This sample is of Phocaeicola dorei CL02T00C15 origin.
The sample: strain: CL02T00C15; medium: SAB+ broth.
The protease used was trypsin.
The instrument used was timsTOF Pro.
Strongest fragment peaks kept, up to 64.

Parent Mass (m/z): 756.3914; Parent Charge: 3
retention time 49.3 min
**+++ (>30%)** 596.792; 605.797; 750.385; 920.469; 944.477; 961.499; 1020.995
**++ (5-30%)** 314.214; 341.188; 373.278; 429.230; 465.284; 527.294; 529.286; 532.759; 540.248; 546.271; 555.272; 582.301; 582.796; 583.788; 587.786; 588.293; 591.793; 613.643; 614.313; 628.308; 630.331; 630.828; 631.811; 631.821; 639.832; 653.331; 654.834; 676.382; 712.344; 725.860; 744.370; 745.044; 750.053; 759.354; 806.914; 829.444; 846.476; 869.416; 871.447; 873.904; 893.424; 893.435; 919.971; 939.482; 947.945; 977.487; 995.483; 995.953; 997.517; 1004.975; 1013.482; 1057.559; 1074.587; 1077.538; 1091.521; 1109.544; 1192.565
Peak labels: 314.214 is b3; 429.230 is b4; 750.385 is precursor-H2O+++; 806.914 is y14++; 871.447 is y15++; 919.971 is y16++; 920.469 is y16++ 13C; 977.487 is y17++; 1020.995 is y18++; 1077.538 is y19++
Best hit: ILSDPEASDNDKYVALTFLR - 0.90
Chemical formula: C101H159N25O34
Mass error: +1.9 ppm
Matched intensity: 29%
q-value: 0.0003
Neutral mass: 2266.152 Da
Stretches of unproven order: A7-R20